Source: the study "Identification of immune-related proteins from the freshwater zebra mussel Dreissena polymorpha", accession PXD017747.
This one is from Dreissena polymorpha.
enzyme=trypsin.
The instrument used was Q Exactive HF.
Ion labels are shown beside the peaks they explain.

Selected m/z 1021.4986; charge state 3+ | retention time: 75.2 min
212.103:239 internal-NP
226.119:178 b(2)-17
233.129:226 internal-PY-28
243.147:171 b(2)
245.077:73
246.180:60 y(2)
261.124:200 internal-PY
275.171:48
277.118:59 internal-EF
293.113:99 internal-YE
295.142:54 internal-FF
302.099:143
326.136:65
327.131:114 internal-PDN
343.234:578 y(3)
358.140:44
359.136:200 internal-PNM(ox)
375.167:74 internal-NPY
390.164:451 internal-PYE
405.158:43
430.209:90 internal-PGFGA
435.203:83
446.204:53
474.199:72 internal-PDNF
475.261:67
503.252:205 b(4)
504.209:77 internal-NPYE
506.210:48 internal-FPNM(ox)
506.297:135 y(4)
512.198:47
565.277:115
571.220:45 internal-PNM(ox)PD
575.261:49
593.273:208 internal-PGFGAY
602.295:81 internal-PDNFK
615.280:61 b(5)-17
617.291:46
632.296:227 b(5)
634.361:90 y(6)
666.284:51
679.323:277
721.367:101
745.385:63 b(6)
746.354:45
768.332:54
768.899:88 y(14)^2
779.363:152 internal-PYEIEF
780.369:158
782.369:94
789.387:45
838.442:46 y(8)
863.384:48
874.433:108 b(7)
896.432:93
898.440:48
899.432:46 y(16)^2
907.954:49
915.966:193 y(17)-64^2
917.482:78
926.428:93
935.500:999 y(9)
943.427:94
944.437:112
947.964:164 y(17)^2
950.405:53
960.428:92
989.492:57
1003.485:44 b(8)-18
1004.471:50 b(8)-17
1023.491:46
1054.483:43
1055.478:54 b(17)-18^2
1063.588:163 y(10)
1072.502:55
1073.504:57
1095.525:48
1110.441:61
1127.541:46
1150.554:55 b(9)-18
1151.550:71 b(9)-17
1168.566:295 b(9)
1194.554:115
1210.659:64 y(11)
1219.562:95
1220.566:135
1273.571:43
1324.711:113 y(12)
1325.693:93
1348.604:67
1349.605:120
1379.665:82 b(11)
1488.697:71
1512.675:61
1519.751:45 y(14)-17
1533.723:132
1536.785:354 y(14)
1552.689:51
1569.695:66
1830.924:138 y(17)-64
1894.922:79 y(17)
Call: KNPYEIEFFPNM(ox)PDNFKPGFGAYPVK, 0.99
Mods: oxidation on M12 | Formula: C146H204N32O39S | Monoisotopic mass: 3061.4684 Da | Error: +1.8 ppm | Matched intensity: 66% | Bond coverage: 18 of 25 | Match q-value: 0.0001 | Source protein: Uncharacterized protein (DPMN_108715, A0A9D4K9F4) | Residues: 377-402 | Taxon: Dreissena polymorpha | Neutral mass: 3061.474 Da
Looks chimeric with: EVDEGYEFQYTPFC(cam)AGK, 2+, precursor 1020.44. Ions: y(3) 275.171, y(4) 435.203, y(6) 679.323, y(7) 780.369